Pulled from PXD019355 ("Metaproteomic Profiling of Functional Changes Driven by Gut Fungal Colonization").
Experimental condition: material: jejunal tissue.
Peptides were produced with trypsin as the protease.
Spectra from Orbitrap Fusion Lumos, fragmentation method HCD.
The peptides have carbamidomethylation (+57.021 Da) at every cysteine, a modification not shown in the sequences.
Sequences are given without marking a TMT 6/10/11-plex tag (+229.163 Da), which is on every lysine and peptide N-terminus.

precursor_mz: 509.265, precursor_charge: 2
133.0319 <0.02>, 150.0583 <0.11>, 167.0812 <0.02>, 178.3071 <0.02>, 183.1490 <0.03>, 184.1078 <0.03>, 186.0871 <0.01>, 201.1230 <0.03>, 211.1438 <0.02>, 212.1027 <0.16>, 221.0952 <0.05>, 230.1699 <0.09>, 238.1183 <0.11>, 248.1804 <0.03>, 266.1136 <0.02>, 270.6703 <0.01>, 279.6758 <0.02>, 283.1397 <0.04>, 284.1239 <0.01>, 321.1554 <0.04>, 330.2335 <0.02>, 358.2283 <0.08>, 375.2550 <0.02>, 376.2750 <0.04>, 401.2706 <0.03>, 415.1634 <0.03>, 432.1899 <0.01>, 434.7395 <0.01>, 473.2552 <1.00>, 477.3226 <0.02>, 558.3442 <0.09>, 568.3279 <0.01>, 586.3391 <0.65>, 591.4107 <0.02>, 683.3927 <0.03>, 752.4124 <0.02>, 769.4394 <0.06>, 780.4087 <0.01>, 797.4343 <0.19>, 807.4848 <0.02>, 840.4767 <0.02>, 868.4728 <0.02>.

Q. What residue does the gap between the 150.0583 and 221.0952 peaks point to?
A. They sit 71.0369 apart, and that matches alanine (A) (residue mass 71.0371).

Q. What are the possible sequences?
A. QDLPNAM
Probability correct: 0.99

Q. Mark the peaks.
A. y1 = 150.0583, int LP-CO = 183.1490, int PN-CO = 184.1078, int NA = 186.0871, int LP = 211.1438, int PN = 212.1027, y2 = 221.0952, tag ion = 230.1699, int PNA = 283.1397, a1 = 330.2335, b1 = 358.2283, y4-NH3 = 415.1634, y4 = 432.1899, b2 = 473.2552, a3 = 558.3442, b3-H2O = 568.3279, b3 = 586.3391, b4 = 683.3927, a5 = 769.4394, b5-NH3 = 780.4087, b5 = 797.4343, a6 = 840.4767, b6 = 868.4728

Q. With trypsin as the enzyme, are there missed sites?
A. No missed cleavages.

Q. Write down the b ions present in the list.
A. b1, b2, b3, b4, b5 and b6.

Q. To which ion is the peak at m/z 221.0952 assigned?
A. The signal at m/z 221.0952 is annotated y2: the last 2 residues (AM), charge 1+.